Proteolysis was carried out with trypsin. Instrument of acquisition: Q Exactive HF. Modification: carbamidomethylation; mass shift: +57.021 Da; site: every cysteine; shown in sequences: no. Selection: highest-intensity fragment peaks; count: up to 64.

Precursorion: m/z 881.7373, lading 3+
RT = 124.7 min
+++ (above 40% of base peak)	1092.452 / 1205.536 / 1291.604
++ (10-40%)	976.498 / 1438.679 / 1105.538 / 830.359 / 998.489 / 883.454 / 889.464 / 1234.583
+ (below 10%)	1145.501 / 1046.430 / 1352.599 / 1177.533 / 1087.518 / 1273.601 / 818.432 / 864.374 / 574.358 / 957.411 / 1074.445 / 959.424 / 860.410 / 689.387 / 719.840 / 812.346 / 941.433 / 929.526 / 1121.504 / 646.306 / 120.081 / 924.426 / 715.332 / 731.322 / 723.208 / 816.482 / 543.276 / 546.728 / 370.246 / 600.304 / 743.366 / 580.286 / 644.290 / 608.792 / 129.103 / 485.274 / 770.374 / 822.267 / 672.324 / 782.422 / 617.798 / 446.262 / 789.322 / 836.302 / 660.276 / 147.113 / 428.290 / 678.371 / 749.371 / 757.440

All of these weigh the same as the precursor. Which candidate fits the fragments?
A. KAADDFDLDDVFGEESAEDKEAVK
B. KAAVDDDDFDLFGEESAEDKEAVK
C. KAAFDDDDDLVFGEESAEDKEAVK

The peptide is KAAVDDDDFDLFGEESAEDKEAVK (B).

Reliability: high
Fragment annotation: b10 (1092.452); b11 (1205.536); y12 (1291.604); y9 (976.498); y13 (1438.679); y10 (1105.538); b8 (830.359); y8 (889.464); y11 (1234.583); b12 (1352.599); a11 (1177.533); y12-H2O (1273.601); y7 (818.432); y5 (574.358); b10-H2O (1074.445); y6 (689.387); y13^2 (719.840); b8-H2O (812.346); y12^2 (646.306); immonium F (120.081); b7 (715.332); b10^2 (546.728); b4 (370.246); b6 (600.304); y11-H2O^2 (608.792); y1-H2O (129.103); b5 (485.274); y11^2 (617.798); y4 (446.262); y1 (147.113)